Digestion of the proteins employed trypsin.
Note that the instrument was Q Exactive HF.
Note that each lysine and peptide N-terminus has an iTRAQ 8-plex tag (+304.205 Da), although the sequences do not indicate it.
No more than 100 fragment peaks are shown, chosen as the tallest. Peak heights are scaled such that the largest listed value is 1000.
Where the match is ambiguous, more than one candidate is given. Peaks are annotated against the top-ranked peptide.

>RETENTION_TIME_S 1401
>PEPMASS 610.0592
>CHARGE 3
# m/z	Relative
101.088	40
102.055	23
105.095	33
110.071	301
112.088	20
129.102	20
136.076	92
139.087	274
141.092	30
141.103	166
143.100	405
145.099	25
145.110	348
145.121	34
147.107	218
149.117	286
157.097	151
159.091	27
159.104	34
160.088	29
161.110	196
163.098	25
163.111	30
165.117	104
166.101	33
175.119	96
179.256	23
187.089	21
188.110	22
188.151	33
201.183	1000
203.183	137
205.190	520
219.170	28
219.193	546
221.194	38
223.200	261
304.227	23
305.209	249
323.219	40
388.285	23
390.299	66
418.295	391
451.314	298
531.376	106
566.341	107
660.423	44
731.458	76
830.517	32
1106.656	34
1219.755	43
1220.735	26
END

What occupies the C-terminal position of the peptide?
That is lysine (K).

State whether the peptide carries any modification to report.
No modifications to list.

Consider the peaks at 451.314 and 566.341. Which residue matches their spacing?
The two peaks differ by 115.027; this matches aspartate (D), residue mass 115.027.

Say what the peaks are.
- y1, 451.314
- y2, 566.341
- b1, 418.295
- b2, 531.376
- b3, 660.423
- b4, 731.458
- b5, 830.517
- a1, 390.299
- imm. E, 102.055
- cleaved tag, 305.209

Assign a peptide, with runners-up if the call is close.
ILEAVKDK
Reliability: very high

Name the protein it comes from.
Cytochrome c oxidase subunit 5A, mitochondrial (A0A3Q1GC69), residues 132 to 139 (not unique: other genes encoding it, 2).